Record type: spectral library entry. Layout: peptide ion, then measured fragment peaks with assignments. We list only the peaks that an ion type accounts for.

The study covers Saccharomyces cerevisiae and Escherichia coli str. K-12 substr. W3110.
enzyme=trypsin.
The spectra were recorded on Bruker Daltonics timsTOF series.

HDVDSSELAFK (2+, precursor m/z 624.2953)
294.182 14 y2
334.154 11 b3-18
352.157 10 b3
365.220 25 y3
478.302 10 y4
641.255 17 b6
752.281 9 b7-18
770.296 100 b7
883.373 19 b8
896.451 24 y8
954.411 47 b9
995.498 38 y9
1110.537 28 y10
Probability correct: 99%

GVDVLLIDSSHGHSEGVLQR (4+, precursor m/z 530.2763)
328.186 43 internal-DVL
560.281 12 y10(2+)
572.352 24 y5
603.792 12 y11(2+)
684.374 13 y6-17
701.397 25 y6
752.362 16 y14-18(2+)
788.426 75 y7
808.914 12 y15-18(2+)
874.472 12 y16(2+)
925.485 45 y8
982.505 77 y9
1408.642 80 y13
1521.737 100 y14
1634.806 79 y15
Probability correct: 99%